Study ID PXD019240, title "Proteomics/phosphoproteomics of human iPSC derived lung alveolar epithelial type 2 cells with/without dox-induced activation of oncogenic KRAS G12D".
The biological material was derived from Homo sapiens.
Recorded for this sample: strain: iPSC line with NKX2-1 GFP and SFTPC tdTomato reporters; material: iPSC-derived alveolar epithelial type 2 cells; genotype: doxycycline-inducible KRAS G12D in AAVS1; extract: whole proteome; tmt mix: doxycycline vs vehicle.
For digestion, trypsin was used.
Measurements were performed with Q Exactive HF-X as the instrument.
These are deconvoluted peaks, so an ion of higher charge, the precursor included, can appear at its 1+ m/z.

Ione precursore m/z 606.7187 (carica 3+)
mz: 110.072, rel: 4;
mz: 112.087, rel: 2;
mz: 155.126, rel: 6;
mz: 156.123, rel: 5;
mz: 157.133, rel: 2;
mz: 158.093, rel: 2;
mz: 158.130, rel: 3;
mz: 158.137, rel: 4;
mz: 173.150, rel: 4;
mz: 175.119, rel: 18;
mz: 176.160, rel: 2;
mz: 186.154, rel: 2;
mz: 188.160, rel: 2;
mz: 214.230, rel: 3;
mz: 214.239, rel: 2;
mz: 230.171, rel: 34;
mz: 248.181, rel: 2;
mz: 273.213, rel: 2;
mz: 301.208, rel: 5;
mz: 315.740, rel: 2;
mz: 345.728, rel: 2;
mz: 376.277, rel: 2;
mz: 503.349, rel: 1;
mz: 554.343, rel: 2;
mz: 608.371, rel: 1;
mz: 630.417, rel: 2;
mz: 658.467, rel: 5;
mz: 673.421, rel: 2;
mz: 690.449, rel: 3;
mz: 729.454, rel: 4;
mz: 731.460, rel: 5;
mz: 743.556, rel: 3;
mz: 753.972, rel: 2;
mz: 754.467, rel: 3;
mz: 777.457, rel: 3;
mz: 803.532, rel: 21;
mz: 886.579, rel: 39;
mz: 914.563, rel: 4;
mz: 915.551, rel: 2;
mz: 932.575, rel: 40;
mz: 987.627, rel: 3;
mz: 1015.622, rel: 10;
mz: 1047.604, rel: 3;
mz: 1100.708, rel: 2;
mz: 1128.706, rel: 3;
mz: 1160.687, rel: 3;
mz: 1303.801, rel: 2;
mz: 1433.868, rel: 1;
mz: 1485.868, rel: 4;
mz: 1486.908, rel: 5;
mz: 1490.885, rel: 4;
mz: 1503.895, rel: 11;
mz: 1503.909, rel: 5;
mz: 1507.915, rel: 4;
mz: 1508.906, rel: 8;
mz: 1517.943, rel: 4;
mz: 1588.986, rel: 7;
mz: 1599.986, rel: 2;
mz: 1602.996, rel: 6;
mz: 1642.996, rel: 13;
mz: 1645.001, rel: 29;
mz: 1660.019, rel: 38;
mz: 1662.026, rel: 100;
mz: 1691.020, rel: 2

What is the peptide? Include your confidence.
1. (+229.16)-AK(+229.16)LDELSAK(+229.16)R	99%

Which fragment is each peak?
immonium R-NH3 = 112.087 | y(1)-NH3 = 158.093 | y(1) = 175.119 | tag ion = 230.171 | a(1) = 273.213 | b(1) = 301.208 | y(4)^2 = 345.728 | b(7)^2 = 608.371 | b(2) = 658.467 | y(4)-NH3 = 673.421 | y(4) = 690.449 | a(3) = 743.556 | y(5) = 803.532 | b(4) = 886.579 | y(6)-H2O = 914.563 | y(6)-NH3 = 915.551 | y(6) = 932.575 | a(5) = 987.627 | b(5) = 1015.622 | y(7) = 1047.604 | a(6) = 1100.708 | b(6) = 1128.706 | y(8) = 1160.687 | y(9) = 1517.943

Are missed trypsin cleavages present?
The peptide has 2, after K2 and K9.

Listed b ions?
b1, b2, b4, b5, b6 and b7.

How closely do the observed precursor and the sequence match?
Theoretical m/z = 606.7187, thus error = 0.0 ppm.